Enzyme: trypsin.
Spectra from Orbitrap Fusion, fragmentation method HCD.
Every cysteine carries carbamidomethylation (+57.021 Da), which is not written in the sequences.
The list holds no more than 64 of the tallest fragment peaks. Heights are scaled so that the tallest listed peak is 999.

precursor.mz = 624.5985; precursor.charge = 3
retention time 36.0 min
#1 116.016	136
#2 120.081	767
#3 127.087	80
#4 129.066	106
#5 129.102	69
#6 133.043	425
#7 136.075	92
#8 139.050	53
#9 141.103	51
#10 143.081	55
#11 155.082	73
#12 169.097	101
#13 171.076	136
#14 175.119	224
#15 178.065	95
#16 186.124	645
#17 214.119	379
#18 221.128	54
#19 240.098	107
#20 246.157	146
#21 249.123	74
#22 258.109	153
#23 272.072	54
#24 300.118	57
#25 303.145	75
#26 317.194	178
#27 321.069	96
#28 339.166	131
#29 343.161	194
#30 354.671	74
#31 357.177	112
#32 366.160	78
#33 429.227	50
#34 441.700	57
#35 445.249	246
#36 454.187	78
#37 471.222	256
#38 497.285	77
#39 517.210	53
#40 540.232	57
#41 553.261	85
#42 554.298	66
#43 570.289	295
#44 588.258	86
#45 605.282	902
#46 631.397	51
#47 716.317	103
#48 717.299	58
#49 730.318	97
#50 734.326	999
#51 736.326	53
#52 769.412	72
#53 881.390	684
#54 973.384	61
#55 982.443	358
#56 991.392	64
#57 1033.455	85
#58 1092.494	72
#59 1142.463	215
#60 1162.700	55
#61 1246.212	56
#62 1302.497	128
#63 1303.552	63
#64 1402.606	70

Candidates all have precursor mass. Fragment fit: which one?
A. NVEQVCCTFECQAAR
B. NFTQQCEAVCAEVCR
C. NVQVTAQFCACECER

(A)
Counting the matched b and y ions gives 17 for A, 1 for B and 2 for C.

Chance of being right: 99%
Peak identities:
175.12 → y1
246.16 → y2
317.19 → y3
445.25 → y4
605.28 → y5
303.15 → y5++
734.33 → y6
881.39 → y7
982.44 → y8
1142.46 → y9
1302.50 → y10
214.12 → b2
343.16 → b3
471.22 → b4
570.29 → b5
730.32 → b6
991.39 → b8
588.26 → y5-NH3
716.32 → y6-H2O
717.30 → y6-NH3
454.19 → b4-NH3
553.26 → b5-NH3
973.38 → b8-H2O
186.12 → a2
143.08 → int. AA
221.13 → int. TF-CO
240.10 → int. EQ-H2O
249.12 → int. TF
258.11 → int. EQ
321.07 → int. CC
339.17 → int. VEQ-H2O
357.18 → int. VEQ
517.21 → int. EQVC
120.08 → imm. F
133.04 → imm. C(cam)